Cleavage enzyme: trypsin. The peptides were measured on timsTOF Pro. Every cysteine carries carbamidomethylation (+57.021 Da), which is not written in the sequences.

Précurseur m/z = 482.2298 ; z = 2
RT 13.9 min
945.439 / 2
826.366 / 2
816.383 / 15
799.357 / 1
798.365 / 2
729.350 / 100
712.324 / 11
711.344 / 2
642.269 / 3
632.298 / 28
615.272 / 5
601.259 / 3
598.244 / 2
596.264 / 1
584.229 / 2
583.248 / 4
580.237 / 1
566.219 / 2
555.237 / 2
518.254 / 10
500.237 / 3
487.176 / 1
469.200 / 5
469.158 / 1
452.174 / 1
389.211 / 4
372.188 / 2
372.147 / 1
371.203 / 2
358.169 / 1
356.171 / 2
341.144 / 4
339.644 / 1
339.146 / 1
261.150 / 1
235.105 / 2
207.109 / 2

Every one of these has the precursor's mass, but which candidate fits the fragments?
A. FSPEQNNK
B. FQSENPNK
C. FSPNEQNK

C, peptide FSPNEQNK. Ion types: b and y; matched: 4 for A, 1 for B and 6 for C.

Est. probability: 99%
What each peak is: a2 (207.11), b2 (235.11), internal PNE (341.14), y6-H2O(2+) (356.17), y3-H2O (371.20), internal NEQ (372.15), y3-NH3 (372.19), y3 (389.21), internal PNEQ (469.20), y4 (518.25), internal PNEQN (583.25), y5-NH3 (615.27), y5 (632.30), y6-H2O (711.34), y6-NH3 (712.32), y6 (729.35), y7-H2O (798.37), y7-NH3 (799.36), y7 (816.38)